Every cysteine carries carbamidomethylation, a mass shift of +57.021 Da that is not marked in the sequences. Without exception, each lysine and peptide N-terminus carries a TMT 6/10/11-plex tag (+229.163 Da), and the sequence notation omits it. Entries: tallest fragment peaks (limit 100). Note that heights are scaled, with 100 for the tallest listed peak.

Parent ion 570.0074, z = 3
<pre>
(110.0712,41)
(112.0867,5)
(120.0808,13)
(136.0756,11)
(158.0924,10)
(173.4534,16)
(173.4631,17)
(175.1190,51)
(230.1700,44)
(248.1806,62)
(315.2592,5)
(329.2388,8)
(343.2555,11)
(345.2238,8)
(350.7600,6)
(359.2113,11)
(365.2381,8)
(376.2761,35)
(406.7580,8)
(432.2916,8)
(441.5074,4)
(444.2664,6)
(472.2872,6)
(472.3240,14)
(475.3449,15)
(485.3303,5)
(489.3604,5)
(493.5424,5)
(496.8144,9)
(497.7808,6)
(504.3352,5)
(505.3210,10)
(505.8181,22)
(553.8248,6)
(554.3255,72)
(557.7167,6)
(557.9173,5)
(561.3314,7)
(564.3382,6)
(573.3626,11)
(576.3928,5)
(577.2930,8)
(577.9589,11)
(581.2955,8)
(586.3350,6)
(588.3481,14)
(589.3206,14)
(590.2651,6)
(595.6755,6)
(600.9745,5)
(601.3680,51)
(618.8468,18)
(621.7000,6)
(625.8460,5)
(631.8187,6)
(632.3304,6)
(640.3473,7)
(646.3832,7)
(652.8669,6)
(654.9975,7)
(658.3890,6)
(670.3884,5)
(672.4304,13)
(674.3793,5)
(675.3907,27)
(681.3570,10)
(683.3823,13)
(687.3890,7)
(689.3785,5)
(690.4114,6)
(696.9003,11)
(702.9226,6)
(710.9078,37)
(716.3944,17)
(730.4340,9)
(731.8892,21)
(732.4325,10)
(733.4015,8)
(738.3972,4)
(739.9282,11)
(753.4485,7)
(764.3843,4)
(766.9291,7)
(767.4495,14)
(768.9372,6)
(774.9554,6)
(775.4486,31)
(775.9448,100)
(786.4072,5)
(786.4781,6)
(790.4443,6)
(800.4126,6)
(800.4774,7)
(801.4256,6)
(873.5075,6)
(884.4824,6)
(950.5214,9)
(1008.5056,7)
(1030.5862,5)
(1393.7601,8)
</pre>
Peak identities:
175.1190 y1 +R
472.3240 y4 +LAL
601.3680 y5 +E
716.3944 y6 +N[Deamidated]
1008.5056 y8 +YE
683.3823 y9^2 +K
343.2555 b1 +L
350.7600 b2^2 +K
432.2916 b3^2 +Y
496.8144 b4^2 +E
554.3255 b5^2 +N[Deamidated]
618.8468 b6^2 +E
675.3907 b7^2 +L
710.9078 b8^2 +A
767.4495 b9^2 +L
158.0924 y1-NH3
674.3793 y9-H2O^2
315.2592 a1
112.0867 imm R-NH3
136.0756 imm Y
230.1700 tag ion
Candidate peptides:
1. LKYEN[Deamidated]ELALR	99%
Mods: deamidation on N5 | Molecular formula: C72[13C]8H132N16[15N]2O22 | Theoretical neutral mass: 1706.9973 Da | Bonds covered: 9 of 9 | Order taken from the database: none

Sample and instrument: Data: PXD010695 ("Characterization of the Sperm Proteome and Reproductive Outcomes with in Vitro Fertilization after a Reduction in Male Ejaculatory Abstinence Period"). Species: Homo sapiens. The sample: material: sperm from semen; clinical group: normal. Digestion: trypsin. Fragment spectra were generated by HCD and measured on Orbitrap Fusion.